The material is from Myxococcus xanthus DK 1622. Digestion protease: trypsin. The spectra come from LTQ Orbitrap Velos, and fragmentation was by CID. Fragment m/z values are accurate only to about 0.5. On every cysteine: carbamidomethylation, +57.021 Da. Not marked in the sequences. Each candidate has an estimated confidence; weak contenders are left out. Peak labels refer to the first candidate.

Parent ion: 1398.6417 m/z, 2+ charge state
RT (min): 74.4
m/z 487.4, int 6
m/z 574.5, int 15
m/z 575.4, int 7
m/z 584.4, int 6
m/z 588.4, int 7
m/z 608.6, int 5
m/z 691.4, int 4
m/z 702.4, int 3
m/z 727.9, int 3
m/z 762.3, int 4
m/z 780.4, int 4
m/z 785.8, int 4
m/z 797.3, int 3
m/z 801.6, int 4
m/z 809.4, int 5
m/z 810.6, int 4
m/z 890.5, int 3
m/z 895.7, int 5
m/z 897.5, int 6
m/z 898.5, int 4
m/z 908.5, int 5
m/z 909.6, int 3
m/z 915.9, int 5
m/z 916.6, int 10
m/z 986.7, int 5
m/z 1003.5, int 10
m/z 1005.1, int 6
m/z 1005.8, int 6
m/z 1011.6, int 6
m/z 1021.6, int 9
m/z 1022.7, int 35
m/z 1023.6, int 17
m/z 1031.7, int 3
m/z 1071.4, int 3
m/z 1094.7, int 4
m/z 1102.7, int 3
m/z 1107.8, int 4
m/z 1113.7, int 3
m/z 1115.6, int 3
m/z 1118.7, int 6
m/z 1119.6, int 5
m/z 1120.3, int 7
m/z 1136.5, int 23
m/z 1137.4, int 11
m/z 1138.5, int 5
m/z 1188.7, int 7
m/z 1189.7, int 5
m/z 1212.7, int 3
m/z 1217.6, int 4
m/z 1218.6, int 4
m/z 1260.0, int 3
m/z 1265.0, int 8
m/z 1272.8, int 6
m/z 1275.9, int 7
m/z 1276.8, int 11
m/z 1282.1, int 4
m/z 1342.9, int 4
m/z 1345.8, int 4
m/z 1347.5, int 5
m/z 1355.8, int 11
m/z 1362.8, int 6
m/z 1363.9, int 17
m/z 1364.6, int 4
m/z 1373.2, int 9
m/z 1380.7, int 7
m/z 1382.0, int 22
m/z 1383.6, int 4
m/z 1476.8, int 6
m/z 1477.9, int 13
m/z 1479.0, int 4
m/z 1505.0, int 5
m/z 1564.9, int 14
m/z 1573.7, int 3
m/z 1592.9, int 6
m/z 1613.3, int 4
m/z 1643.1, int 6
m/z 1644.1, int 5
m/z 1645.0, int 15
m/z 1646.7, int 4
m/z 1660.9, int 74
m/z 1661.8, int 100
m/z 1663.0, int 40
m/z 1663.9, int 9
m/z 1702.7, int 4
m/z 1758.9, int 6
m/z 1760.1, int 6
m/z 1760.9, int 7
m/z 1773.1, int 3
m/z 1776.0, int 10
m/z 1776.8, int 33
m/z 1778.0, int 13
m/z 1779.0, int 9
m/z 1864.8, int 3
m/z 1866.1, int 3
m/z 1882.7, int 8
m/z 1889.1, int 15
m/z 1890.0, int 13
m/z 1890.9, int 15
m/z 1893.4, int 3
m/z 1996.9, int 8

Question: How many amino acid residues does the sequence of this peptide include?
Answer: 25 amino acid residues.

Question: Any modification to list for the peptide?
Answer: No.

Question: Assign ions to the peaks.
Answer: y4 = 487.4, y5 +S = 574.5, y7 +NL = 801.6, y10 +CIN = 1188.7, y12 +SS = 1362.8, y13 +N = 1476.8, y15 +PS = 1660.9, y16 +D = 1776.0, y17 +L = 1889.1, b7 = 780.4, b8 +Q = 908.5, b9 +L = 1021.6, b10 +D = 1136.5, y12-NH3 = 1345.8, y16-NH3 = 1758.9, b6-H2O = 691.4, b7-H2O = 762.3, b8-H2O = 890.5, b9-H2O = 1003.5, b10-H2O = 1118.7, b17-NH3 = 1864.8, y5 iso1 = 575.4, b8 iso1 = 909.6, b10 iso1 = 1137.4, y10 iso1 = 1189.7, y16-NH3 iso1 = 1760.1, y17 iso1 = 1890.0

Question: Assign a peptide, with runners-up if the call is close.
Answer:
- ESFANCAQLDPSNSSCINNLSLAQR, probability 99%

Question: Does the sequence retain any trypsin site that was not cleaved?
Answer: No missed cleavages.

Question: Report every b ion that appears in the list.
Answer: b7, b8, b9 and b10.

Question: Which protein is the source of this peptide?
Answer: Tetratricopeptide repeat protein (MXAN_2465, Q1D9I8), residues 181 to 205.

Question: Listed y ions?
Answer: y4, y5, y7, y10, y12, y13, y15, y16 and y17.